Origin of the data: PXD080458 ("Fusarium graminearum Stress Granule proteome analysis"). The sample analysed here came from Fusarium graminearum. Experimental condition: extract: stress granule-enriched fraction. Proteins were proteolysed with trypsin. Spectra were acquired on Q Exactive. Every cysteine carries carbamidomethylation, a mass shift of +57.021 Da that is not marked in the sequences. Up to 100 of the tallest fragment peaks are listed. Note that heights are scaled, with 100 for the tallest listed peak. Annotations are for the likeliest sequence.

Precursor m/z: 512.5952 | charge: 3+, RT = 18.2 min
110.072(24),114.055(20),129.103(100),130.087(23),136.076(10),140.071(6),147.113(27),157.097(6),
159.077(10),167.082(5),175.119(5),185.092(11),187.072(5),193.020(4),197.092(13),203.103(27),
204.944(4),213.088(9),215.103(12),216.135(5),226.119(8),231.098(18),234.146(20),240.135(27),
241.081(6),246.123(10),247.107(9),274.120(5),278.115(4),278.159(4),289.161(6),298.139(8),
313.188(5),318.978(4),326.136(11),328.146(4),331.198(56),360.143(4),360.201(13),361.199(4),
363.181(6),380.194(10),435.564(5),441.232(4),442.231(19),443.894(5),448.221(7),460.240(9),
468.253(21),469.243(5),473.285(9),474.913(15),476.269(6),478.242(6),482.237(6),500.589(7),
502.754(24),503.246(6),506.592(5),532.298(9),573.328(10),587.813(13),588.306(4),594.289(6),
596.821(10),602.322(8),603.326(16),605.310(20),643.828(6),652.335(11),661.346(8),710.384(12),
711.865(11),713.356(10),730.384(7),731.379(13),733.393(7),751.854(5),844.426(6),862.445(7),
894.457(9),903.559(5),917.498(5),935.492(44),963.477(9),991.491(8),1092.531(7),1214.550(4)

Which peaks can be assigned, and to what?
y1 +K at 147.113, y2 +S at 234.146, y3 +P at 331.198, y4 +E at 460.240, y5 +L at 573.328, y6 +H at 710.384, y8 +PQ at 935.492, y8²⁺ at 468.253, y9²⁺ +K at 532.298, y10²⁺ +E at 596.821, y11²⁺ +E at 661.346, y11³⁺ at 441.232, y12²⁺ +T at 711.865, y12³⁺ at 474.913, b1 +[+42.0106]-A at 114.055, b2 +T at 215.103, b8²⁺ at 482.237, y1-H2O at 129.103, y1-NH3 at 130.087, y2-H2O at 216.135, y3-H2O at 313.188, y3-H2O²⁺ at 157.097, y4-H2O at 442.231, y5-H2O²⁺ at 278.159, y10-H2O²⁺ at 587.813, y10-NH3²⁺ at 588.306, y11-H2O²⁺ at 652.335, b2-H2O at 197.092, b3-H2O at 326.136, b10-H2O²⁺ at 594.289, precursor-H2O³⁺ at 506.592, internal-PS-H2O at 167.082, internal-PS at 185.092, internal-TE-CO at 203.103, internal-TE-H2O at 213.088, internal-PQ at 226.119, internal-TE at 231.098, internal-TEE at 360.143, internal-PQH at 363.181, internal-HLE at 380.194, immonium H at 110.072

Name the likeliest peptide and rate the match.
[+42.0106]-ATEEKPQHLEPSK
ID confidence: 0.99
Other contenders: none